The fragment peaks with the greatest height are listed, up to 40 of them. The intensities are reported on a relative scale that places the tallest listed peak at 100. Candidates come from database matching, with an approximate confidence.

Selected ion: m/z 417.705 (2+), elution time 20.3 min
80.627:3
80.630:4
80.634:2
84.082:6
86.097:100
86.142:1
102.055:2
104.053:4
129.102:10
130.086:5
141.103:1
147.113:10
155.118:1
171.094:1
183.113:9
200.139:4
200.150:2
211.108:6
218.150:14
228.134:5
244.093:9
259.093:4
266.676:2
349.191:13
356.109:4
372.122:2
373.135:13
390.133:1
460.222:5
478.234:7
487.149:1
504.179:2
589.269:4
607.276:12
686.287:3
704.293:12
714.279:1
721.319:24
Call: LNEEMAK
Confidence: confident
PTMs: none
Molecular formula: C34H59N9O13S
Calculated monoisotopic mass: 833.3953 Da
Bond coverage: 6 of 6
Order taken from the database: none
Peaks accounted for: [(147.11, "y1"), (218.15, "y2"), (349.19, "y3"), (478.23, "y4"), (607.28, "y5"), (721.32, "y6"), (228.13, "b2"), (129.10, "y1-H2O"), (130.09, "y1-NH3"), (460.22, "y4-H2O"), (589.27, "y5-H2O"), (704.29, "y6-NH3"), (211.11, "b2-NH3"), (200.14, "a2"), (244.09, "NE internal"), (259.09, "EE internal"), (372.12, "EEM-H2O internal"), (373.14, "NEE internal"), (390.13, "EEM internal"), (504.18, "NEEM internal"), (84.08, "imm K-NH3"), (86.10, "imm L/I"), (102.06, "imm E"), (104.05, "imm M")]

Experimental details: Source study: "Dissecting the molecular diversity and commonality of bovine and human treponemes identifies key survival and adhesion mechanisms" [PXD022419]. The digesting enzyme was trypsin. Mass spectrometer used: Q Exactive.